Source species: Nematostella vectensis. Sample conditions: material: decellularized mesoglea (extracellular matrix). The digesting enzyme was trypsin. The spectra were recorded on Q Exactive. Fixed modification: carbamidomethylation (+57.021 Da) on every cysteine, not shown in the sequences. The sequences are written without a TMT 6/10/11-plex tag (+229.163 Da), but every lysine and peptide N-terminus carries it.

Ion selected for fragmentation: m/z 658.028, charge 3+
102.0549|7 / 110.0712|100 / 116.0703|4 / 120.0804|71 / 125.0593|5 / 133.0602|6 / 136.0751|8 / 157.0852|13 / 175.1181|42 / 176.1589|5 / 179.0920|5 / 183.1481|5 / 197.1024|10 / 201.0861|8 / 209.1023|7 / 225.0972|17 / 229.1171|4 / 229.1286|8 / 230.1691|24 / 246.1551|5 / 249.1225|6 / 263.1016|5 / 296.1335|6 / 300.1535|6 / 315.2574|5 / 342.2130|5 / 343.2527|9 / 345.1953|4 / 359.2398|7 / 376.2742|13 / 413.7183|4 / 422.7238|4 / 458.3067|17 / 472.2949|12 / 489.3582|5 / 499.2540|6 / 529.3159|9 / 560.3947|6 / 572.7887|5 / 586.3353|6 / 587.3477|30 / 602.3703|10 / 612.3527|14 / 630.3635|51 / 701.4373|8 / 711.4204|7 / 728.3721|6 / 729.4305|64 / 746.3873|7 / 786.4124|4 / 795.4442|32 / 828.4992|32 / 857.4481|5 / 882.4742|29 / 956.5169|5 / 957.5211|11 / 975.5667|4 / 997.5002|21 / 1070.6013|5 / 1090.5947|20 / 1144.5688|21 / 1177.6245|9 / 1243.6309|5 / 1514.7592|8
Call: LEGTVVFDSHAEVIAR
Confidence in the match: near certain
Modifications: only the fixed ones | Explained intensity: 84% | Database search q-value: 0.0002 | Protein: A to I editase domain-containing protein (NEMVEDRAFT_v1g118368, A7SHE8)
Peaks accounted for: immonium E (102.0549), immonium H (110.0712), immonium F (120.0804), y1 (175.1181), internal SH-CO (197.1024), internal AE (201.0861), internal HA (209.1023), internal SH (225.0972), internal EV (229.1171), y2-NH3 (229.1286), intact tag (230.1691), y2 (246.1551), internal FD (263.1016), internal SHA (296.1335), internal AEV (300.1535), a1 (315.2574), y3-NH3 (342.2130), b1 (343.2527), y3 (359.2398), y4 (458.3067), b2 (472.2949), y9++ (499.2540), b3 (529.3159), y10++ (572.7887), y5 (587.3477), a4 (602.3703), b4-H2O (612.3527), b4 (630.3635), a5 (701.4373), b5-H2O (711.4204), b5 (729.4305), y7 (795.4442), b6 (828.4992), y8 (882.4742), b7 (975.5667), y9 (997.5002), b8 (1090.5947), y10 (1144.5688), b9 (1177.6245), y11 (1243.6309), b12 (1514.7592)